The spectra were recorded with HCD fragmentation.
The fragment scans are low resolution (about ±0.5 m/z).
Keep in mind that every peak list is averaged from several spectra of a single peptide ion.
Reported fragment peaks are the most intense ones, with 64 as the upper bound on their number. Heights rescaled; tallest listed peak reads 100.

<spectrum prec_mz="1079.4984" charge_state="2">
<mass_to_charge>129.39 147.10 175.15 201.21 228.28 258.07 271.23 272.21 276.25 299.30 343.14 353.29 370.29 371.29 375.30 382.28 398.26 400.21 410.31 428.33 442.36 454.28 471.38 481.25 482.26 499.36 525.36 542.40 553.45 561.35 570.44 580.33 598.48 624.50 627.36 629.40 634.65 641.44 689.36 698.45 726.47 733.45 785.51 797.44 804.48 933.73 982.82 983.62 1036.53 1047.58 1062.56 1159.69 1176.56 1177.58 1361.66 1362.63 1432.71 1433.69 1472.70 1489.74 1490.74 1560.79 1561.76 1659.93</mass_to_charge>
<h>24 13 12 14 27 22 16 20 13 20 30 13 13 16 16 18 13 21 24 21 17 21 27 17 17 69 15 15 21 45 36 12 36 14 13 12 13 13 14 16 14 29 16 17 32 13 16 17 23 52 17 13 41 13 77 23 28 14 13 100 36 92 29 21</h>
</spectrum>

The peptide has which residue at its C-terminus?
It is lysine (K).

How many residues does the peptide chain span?
It has 24 residues.

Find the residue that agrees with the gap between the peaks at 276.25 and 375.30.
Taking the difference yields 99.05, in agreement with valine (V), residue mass 99.07.

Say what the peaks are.
147.10: y1
228.28: b3
271.23: a4
276.25: y2
299.30: b4
375.30: y3
410.31: b5-H2O
428.33: b5
471.38: a6
481.25: b6-H2O
499.36: b6
561.35: y5
570.44: a7
598.48: b7
641.44: a8
698.45: a9
726.47: b9
733.45: y7
797.44: b10
804.48: y8
1047.58: y11
1176.56: y12
1177.58: y12 13C
1361.66: y14
1362.63: y14 13C
1432.71: y15
1433.69: y15 13C
1472.70: y16-NH3
1489.74: y16
1490.74: y16 13C
1560.79: y17
1561.76: y17 13C
1659.93: y18

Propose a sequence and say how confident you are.
GVAAEAVAGAGQEGGEAGDGEVEK
Estimated probability: 99%

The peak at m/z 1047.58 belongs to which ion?
The peak at m/z 1047.58 belongs to y11, i.e. the last 11 residues (GGEAGDGEVEK), charge 1+.

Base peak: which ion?
That peak, m/z 1489.74, is y16: the last 16 residues (GAGQEGGEAGDGEVEK), charge 1+.